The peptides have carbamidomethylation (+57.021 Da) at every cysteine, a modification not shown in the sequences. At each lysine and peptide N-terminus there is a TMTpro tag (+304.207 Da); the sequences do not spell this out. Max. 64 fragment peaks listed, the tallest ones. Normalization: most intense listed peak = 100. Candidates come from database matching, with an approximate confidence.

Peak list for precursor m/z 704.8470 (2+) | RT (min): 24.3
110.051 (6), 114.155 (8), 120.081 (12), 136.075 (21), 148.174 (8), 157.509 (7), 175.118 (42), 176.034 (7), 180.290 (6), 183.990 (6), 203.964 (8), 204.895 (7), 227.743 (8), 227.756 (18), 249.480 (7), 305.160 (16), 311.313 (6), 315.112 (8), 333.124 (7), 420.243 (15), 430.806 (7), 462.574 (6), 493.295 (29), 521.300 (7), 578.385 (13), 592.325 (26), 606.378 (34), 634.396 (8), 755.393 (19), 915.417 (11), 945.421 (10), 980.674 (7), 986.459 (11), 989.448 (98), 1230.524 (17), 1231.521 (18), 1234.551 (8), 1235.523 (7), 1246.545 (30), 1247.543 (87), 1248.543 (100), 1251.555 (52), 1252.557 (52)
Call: DTAYCATFR
Probability: 98%
Modified residues: only the fixed ones
Theoretical neutral mass: 1407.6777 Da
Intensity explained: 37%
Species: Homo sapiens
Neutral mass: 1407.679 Da
Residues whose order the peaks leave open: T2-A3, T7-F8
Peak annotations:
| m/z | ion |
|---|---|
| 175.118 | y1 |
| 989.448 | y8 |
| 420.243 | b1 |
| 592.325 | b3 |
| 755.393 | b4 |
| 915.417 | b5 |
| 986.459 | b6 |
| 1234.551 | b8 |
| 305.160 | y2-NH3 |
| 493.295 | a2 |
| 315.112 | internal CAT-H2O |
| 333.124 | internal CAT |
| 120.081 | imm. F |
| 136.075 | imm. Y |

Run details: The material is from Homo sapiens. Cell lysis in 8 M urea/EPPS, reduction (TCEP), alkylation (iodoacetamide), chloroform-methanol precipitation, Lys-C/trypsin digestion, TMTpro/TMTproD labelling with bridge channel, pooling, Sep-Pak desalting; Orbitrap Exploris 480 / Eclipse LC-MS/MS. Recorded for this sample: material: cells. Proteins were cut into peptides with trypsin. Ion dissociation was performed by HCD.